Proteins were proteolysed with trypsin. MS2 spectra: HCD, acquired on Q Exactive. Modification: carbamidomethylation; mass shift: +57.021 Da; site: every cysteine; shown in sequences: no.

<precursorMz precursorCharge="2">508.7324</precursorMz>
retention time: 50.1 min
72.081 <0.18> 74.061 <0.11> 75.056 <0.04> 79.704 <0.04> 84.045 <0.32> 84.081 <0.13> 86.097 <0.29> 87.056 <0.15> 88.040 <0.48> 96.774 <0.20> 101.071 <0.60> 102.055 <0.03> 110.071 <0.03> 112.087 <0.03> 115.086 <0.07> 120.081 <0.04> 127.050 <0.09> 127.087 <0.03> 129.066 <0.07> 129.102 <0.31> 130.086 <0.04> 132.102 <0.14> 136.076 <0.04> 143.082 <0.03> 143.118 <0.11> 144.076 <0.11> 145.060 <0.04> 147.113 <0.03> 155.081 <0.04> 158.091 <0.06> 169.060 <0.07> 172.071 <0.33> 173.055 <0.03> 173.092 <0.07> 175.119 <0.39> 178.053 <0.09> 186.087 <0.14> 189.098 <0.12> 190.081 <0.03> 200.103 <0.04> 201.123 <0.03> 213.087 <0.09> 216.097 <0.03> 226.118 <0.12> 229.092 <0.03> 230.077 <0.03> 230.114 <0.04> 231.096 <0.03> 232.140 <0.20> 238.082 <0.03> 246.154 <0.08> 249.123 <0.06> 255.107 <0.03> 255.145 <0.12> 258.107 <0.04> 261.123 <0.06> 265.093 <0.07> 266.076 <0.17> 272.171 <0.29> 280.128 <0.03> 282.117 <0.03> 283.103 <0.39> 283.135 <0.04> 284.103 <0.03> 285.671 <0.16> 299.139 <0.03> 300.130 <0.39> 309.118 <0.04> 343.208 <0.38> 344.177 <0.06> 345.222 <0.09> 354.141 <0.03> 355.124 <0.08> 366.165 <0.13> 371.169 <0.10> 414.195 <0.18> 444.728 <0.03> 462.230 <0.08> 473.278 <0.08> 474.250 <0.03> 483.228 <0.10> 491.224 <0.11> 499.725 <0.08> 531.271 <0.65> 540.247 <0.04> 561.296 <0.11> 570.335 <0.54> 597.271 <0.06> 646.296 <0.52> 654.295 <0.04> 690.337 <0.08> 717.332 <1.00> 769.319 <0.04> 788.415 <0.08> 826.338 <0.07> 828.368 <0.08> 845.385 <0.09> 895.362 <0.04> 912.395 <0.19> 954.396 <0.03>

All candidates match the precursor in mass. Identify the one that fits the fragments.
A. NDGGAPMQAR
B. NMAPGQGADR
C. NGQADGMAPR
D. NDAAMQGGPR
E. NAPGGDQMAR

C, that is, NGQADGMAPR. Matching the b and y ions to the spectrum gives 3 for A, 1 for B, 11 for C, 3 for D and 4 for E.

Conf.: 0.99
Marked peaks:
84.045	immonium Q-NH3
87.056	a(1)
88.040	immonium D
101.071	immonium Q
112.087	immonium R-NH3
144.076	a(2)
145.060	internal DG-CO
158.091	y(1)-NH3
172.071	b(2)
173.055	internal DG
175.119	y(1)
186.087	internal GQ
200.103	internal QA
255.145	y(2)-NH3
272.171	y(2)
282.117	b(3)-H2O
283.103	b(3)-NH3
300.130	b(3)
343.208	y(3)
354.141	b(4)-NH3
371.169	b(4)
414.195	y(8)-H2O 2+
474.250	y(4)
499.725	prec-H2O 2+
531.271	y(5)
646.296	y(6)
717.332	y(7)
828.368	y(8)-NH3
845.385	y(8)